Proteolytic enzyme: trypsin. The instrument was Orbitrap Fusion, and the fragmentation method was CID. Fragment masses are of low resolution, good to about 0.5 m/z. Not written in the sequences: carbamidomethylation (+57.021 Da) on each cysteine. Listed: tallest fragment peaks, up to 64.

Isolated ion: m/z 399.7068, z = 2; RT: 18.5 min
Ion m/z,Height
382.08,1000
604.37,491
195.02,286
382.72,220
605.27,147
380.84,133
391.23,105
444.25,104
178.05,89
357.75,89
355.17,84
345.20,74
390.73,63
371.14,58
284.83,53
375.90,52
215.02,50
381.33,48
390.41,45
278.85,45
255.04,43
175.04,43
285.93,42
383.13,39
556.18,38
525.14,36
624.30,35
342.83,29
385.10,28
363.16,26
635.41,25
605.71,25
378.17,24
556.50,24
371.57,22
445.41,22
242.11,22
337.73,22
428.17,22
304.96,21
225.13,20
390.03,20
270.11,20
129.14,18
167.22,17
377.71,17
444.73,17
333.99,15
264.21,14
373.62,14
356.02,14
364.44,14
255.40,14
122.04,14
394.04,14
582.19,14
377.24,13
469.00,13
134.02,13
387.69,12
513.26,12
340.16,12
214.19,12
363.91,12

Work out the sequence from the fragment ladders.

The precursor, m/z 399.7068 with charge state 2+, has neutral mass 797.399 Da.

In the y series, reading runs from the C-terminus and begins at water plus a proton (19.018):
y1 175.04: +156.02 = R
y3 345.20: +170.16 = a mass that would fit A + V, or G + L/I
y4 444.25: +99.05 = V
y5 604.37: +160.12 = C(+57.02)
Delta (MH+ - last y): 194.04 = a mass that would fit G + H, or P + P

From a start of one proton (1.007), the b ions read from the N-terminal end:
b2 195.02: +194.01 = a mass that would fit G + H, or P + P
b3 355.17: +160.15 = C(+57.02)
b5 525.14: +169.97 = a mass that would fit A + V, or G + L/I
b6 624.30: +99.16 = V
(MH+ - H2O) less the final b ion: 156.10 = R

Across the two ladders, b 525.14 to the complement of y 345.20: 70.93 = A

Partial sequence: {194.01}CVAVR.

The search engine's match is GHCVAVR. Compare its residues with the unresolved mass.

194.01: GH, 194.080 by calculation
Whole peptide: calculated 797.397 Da, measured 797.399.

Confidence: firm
Assignments: y1 at 175.04, b2-17 at 178.05, b2 at 195.02, y3 at 345.20, b3 at 355.17, b3 isotope at 356.02, y6^2+ at 371.14, y4 at 444.25, b5 at 525.14, y5 at 604.37, y5 isotope at 605.27, b6 at 624.30